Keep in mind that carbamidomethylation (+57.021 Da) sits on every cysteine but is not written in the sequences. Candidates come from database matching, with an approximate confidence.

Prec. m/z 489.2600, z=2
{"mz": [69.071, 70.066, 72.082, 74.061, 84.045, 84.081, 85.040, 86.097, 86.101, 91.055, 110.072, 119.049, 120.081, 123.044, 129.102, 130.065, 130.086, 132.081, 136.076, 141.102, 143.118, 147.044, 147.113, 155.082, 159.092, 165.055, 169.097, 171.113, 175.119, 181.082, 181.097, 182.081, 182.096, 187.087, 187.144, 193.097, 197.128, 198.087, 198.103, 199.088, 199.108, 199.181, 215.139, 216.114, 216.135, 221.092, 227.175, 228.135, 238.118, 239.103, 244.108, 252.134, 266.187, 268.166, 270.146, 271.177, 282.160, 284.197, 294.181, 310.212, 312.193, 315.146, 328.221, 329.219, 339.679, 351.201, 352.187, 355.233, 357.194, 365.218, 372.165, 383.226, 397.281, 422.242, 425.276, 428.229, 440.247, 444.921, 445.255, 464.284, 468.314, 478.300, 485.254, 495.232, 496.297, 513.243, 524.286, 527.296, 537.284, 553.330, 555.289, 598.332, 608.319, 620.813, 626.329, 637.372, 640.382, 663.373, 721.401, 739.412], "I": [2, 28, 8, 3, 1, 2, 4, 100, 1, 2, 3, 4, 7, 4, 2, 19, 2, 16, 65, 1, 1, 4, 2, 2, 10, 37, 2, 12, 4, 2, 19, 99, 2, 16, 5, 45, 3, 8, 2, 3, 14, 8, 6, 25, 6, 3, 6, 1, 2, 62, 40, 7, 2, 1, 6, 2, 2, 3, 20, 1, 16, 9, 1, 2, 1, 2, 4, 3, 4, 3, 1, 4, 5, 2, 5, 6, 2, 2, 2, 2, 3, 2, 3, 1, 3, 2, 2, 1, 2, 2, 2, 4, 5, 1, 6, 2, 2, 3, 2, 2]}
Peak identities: [(182.081, "y1"), (239.103, "y2"), (352.187, "y3"), (663.373, "y6"), (244.108, "b2"), (315.146, "b3"), (513.243, "b5"), (626.329, "b6"), (739.412, "b7"), (221.092, "y2-H2O"), (495.232, "b5-H2O"), (608.319, "b6-H2O"), (721.401, "b7-H2O"), (216.114, "a2"), (485.254, "a5"), (598.332, "a6"), (141.102, "AP-CO internal"), (143.118, "LG-CO internal"), (169.097, "AP internal"), (171.113, "LG internal"), (181.097, "PT-H2O internal"), (187.144, "TL-CO internal"), (197.128, "TL-H2O internal"), (199.108, "PT internal"), (199.181, "LL-CO internal"), (215.139, "TL internal"), (227.175, "LL internal"), (252.134, "APT-H2O internal"), (270.146, "APT internal"), (284.197, "LLG internal"), (294.181, "PTL-H2O internal"), (310.212, "TLL-H2O internal"), (312.193, "PTL internal"), (328.221, "TLL internal"), (425.276, "PTLL internal"), (70.066, "imm P"), (74.061, "imm T"), (86.097, "imm L/I"), (136.076, "imm Y"), (159.092, "imm W")]
First choice: GWAPTLLGY
Match confidence: 0.99
PTMs: none
Precursor error: +3.7 ppm
Explained intensity: 68%
Bond coverage: 6 of 8
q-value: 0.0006
Specificity: one end was not made by the enzyme

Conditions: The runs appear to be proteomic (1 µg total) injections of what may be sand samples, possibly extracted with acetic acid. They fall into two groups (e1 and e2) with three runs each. The protease used was trypsin. Fragmentation by HCD.